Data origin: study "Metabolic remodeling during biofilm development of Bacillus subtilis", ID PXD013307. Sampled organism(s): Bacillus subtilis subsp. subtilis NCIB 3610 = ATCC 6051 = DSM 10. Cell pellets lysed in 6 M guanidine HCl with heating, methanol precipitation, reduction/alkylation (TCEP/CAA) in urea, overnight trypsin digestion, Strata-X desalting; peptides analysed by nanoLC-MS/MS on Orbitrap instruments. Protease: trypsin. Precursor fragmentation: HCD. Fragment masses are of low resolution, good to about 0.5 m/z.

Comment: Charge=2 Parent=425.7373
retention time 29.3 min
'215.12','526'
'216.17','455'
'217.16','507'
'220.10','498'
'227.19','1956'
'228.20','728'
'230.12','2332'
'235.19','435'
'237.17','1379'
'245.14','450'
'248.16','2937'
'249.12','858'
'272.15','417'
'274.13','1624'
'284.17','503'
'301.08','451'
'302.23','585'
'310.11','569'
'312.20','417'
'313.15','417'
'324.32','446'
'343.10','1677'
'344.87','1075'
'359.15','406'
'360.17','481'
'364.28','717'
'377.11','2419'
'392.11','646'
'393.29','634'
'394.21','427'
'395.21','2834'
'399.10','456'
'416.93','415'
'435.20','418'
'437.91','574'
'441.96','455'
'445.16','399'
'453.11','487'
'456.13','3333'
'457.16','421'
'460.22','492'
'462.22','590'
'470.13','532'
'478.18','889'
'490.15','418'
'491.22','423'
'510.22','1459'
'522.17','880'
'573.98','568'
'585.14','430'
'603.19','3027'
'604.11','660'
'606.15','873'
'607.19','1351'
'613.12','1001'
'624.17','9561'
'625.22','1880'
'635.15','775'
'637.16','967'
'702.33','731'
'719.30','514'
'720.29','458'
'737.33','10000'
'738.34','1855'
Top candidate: ILNDFTK, probability 0.99
Precursor mass error: +0.5 ppm
Matched intensity: 61%
Source protein: Sensor histidine kinase WalK (walK, Q45614)
Protein positions: 80-86
Organism: Bacillus subtilis
Observed mass: 849.460 Da
Residues whose order the peaks leave open: T6-K7
Matched peaks: 227.19 is b(2), 230.12 is y(2)-18, 248.16 is y(2), 313.15 is a(3), 377.11 is y(3)-18, 395.21 is y(3), 456.13 is b(4), 457.16 is b(4) isotope, 510.22 is y(4), 603.19 is b(5), 604.11 is b(5) isotope, 607.19 is y(5)-17, 624.17 is y(5), 625.22 is y(5) isotope, 719.30 is y(6)-18, 737.33 is y(6), 738.34 is y(6) isotope